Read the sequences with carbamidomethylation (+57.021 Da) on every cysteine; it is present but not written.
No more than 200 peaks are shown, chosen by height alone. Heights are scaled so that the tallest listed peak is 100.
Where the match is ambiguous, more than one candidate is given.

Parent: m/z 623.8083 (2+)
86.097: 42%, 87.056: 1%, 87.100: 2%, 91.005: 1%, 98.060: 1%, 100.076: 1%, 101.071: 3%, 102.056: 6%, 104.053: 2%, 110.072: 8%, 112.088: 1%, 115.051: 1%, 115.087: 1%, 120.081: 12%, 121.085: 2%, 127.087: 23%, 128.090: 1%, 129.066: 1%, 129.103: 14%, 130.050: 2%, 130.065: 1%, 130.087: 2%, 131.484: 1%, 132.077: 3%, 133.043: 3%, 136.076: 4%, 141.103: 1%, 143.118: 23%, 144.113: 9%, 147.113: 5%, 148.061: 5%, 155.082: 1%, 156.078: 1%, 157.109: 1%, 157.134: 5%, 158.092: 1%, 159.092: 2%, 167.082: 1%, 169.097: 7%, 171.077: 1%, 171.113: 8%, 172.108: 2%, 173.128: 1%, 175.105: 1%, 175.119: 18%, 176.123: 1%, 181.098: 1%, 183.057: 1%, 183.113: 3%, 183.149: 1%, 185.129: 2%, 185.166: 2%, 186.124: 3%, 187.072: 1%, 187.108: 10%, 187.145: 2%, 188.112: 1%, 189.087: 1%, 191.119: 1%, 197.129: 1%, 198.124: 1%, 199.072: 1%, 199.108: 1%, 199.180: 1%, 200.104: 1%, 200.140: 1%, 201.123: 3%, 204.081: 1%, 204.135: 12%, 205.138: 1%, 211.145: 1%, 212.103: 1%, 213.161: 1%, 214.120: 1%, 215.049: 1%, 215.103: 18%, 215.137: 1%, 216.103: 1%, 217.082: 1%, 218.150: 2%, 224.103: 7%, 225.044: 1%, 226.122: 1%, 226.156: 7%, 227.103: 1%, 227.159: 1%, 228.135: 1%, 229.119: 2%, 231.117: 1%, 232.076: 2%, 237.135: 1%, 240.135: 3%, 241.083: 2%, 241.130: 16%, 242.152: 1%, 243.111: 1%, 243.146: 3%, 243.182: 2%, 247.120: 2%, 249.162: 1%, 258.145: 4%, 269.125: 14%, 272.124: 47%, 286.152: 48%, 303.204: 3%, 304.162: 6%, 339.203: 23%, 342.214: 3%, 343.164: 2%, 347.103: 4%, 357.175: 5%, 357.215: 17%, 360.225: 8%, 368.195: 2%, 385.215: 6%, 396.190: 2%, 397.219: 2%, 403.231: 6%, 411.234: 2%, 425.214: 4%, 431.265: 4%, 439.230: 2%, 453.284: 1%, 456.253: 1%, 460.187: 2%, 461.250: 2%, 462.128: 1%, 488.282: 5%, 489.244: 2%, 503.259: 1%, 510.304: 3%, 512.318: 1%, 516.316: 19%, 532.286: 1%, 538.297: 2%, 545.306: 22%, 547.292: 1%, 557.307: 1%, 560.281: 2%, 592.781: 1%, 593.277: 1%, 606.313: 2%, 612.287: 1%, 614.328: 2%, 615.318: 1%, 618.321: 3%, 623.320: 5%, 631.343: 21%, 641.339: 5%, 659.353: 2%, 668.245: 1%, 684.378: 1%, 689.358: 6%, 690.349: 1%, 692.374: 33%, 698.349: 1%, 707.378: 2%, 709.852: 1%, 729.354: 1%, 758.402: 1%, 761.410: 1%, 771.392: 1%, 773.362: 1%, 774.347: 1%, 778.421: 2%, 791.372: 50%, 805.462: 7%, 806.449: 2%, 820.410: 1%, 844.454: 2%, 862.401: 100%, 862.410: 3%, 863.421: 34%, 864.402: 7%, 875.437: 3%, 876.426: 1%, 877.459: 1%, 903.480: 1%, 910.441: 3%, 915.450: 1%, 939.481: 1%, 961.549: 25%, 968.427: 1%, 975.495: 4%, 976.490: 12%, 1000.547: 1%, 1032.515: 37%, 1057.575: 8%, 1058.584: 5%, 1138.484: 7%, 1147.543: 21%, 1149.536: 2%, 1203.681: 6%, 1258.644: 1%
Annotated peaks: 175.119: y1 +R; 304.162: y2 +E; 403.231: y3 +V; 516.316: y4 +L; 631.343: y5 +D; 791.372: y6 +C; 396.190: y6²⁺; 862.410: y7 +A; 975.495: y8 +I; 1032.515: y9 +G; 1147.543: y10 +D; 215.103: b2 +VD; 272.124: b3 +G; 157.109: y1-H2O; 158.092: y1-NH3; 286.152: y2-H2O; 773.362: y6-H2O; 774.347: y6-NH3; 187.108: a2; 242.152: internal GIA; 347.103: internal ACD; 357.175: internal DGIA; 460.187: internal IACD; 86.097: imm(L/I); 102.056: imm(E); 112.088: imm(R-NH3); 133.043: imm(C(cam)); 87.100: imm(L/I) M+1; 176.123: y1 M+1; 188.112: a2 M+1
Best candidate: VDGIACDLVER 99%
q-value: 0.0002
Source protein: Formate acetyltransferase (pflB, A0A7H8UCN3)
Residues: 578-588
Order taken from the database: none

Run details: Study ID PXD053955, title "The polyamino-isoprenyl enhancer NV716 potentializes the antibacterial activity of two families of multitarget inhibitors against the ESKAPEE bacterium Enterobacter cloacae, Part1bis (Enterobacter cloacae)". The sample comes from Enterobacter cloacae. Sample details: strain: ATCC 23355; material: cell lysate; extract: streptavidin enrichment of click-labelled proteins. The digesting enzyme was trypsin. Which instrument? Q Exactive Plus. Charge deconvolution was applied to those fragments whose charge was readable.